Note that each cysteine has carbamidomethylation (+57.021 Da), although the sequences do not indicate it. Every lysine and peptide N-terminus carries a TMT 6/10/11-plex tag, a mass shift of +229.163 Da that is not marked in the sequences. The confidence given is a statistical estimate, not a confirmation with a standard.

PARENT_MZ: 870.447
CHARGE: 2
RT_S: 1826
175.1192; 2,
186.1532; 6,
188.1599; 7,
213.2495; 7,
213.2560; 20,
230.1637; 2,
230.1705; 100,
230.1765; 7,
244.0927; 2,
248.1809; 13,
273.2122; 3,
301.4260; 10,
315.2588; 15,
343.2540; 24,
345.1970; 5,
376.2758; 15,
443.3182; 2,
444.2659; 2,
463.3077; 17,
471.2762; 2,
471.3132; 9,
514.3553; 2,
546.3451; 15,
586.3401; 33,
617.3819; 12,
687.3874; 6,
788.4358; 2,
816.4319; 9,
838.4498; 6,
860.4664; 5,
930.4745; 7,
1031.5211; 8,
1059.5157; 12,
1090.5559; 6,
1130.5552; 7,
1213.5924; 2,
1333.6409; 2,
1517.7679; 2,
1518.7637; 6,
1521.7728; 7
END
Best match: LQDTENEAM[Oxidation]SK
Conf.: 0.99
PTMs: oxidation on M9; Elemental formula: C66[13C]8H124N16[15N]2O27S; Calculated mass: 1738.8813 Da; Source protein: Formin-like protein 2 (Fmnl2, A2APV2); Precursor neutral mass: 1738.879 Da; Order not shown by the fragments: none
Peak annotations:
ion	m/z
whole tag	230.1705
b3	586.3401
b1	343.2540
y2	463.3077
y1	376.2758
y3-CH4SO	546.3451
a1	315.2588
b7	1059.5157
y4-CH4SO	617.3819
b2	471.3132
b5	816.4319
a7	1031.5211
b8	1130.5552
b6	930.4745
y8-CH4SO	1090.5559
precursor-CH4SO^2+	838.4498
b4	687.3874
y6-CH4SO	860.4664
a5	788.4358
y10-CH4SO	1333.6409
a2	443.3182
b9-CH4SO	1213.5924

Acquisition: The specimen is from Mus musculus. Protein cleavage by trypsin. Setup: Q Exactive HF, HCD.